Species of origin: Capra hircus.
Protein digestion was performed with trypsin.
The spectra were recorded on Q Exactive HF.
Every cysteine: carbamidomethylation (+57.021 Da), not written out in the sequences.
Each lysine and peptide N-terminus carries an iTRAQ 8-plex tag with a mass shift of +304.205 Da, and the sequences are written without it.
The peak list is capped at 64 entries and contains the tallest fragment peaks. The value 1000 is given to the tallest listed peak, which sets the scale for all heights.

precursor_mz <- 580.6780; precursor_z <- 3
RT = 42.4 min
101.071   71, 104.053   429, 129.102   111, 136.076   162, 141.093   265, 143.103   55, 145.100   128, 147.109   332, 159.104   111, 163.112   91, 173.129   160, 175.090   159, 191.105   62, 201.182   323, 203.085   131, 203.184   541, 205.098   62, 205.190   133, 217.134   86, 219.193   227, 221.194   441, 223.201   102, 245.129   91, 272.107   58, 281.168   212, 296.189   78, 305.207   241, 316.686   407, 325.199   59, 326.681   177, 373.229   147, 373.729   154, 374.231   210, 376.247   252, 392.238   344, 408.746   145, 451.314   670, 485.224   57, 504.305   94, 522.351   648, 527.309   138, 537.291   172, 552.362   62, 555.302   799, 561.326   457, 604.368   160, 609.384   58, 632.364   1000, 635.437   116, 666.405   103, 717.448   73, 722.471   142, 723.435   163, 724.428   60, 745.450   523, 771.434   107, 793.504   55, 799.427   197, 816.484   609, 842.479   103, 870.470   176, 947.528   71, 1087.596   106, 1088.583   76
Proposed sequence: AQGAIAMASIAK
P(correct): 0.99
Calculated monoisotopic mass: 1739.0225 Da | Share of listed intensity explained: 40% | Bond coverage: 11 of 11 | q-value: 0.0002 | Stretches of unproven order: none
Ion assignments: 101.071 -> immonium Q | 104.053 -> immonium M | 376.247 -> b1 | 451.314 -> y1 | 504.305 -> b2 | 522.351 -> y2 | 561.326 -> b3 | 604.368 -> a4 | 632.364 -> b4 | 635.437 -> y3 | 717.448 -> a5 | 722.471 -> y4 | 745.450 -> b5 | 793.504 -> y5 | 816.484 -> b6 | 947.528 -> b7 | 1087.596 -> b9-H2O